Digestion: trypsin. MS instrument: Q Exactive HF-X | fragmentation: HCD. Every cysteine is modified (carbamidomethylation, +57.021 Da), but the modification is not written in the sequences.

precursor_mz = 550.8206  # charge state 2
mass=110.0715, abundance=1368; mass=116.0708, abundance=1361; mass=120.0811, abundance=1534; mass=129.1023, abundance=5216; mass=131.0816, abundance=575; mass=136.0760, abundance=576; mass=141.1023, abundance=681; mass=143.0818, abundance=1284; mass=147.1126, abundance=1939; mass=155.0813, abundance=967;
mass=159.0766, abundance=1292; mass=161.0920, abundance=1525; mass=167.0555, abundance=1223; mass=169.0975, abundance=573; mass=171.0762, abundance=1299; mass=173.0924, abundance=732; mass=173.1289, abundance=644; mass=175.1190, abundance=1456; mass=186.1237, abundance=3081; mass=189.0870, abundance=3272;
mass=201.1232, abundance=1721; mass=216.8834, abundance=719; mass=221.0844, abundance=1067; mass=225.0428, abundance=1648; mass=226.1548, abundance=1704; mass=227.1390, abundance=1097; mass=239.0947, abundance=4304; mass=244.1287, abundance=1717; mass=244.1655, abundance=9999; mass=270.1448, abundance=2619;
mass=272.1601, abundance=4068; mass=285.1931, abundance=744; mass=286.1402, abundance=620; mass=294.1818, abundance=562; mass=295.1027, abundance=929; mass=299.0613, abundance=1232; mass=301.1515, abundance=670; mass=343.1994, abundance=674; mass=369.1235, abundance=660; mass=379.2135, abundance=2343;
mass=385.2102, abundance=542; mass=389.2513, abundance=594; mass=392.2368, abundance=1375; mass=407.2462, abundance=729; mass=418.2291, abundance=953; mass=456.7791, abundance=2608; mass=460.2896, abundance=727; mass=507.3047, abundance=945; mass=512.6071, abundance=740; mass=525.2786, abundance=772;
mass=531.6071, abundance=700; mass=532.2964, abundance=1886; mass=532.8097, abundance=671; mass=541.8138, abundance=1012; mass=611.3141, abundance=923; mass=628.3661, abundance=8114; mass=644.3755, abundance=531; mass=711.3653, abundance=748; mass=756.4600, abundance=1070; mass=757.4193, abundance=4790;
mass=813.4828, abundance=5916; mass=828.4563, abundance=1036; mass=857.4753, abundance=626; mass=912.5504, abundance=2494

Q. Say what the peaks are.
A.
129.1023	y1-18
147.1126	y1
161.0920	a2
171.0762	b2-18
173.1289	internal TV-28
186.1237	internal GK
189.0870	b2
201.1232	internal TV
226.1548	y2-18
227.1390	y2-17
244.1655	y2
270.1448	b3-18
285.1931	internal VGK
385.2102	internal PISS
407.2462	y8^2
418.2291	y4
456.7791	y9^2
507.3047	y10^2
541.8138	p-18^2
628.3661	y6
756.4600	y7
813.4828	y8
857.4753	b9
912.5504	y9

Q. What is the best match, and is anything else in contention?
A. STVGKPISSPK (0.99)

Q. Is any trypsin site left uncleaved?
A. Count: 0.

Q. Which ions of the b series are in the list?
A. b2 and b9.

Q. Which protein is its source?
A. Uncharacterized protein (A0A0F7SK67), residues 547 to 557.